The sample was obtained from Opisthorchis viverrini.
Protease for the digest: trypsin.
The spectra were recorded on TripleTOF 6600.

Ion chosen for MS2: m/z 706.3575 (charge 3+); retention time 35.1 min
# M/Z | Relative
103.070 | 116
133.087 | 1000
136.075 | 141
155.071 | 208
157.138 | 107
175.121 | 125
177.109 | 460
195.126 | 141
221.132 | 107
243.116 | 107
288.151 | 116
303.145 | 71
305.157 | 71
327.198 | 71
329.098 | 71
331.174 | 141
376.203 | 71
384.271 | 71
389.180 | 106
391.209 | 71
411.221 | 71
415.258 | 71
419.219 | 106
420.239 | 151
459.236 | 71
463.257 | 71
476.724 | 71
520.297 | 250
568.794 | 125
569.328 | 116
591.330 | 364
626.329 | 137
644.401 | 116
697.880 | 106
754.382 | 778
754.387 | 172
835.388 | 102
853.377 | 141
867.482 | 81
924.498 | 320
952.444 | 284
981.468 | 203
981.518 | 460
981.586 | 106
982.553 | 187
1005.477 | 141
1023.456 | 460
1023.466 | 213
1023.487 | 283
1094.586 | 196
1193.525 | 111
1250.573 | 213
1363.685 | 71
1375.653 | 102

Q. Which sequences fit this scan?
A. EAGSHEELVALGGLYATMLR
ID confidence: 99%

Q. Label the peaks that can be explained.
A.
  136.075 imm(Y)
  175.121 y1
  476.724 b9(2+)
  520.297 y4
  568.794 b11(2+)
  591.330 y5
  754.387 y6
  835.388 b8-18
  853.377 b8
  867.482 y7
  924.498 y8
  952.444 b9
  981.518 y9
  1005.477 b10-18
  1023.466 b10
  1094.586 y10
  1250.573 b13
  1363.685 b14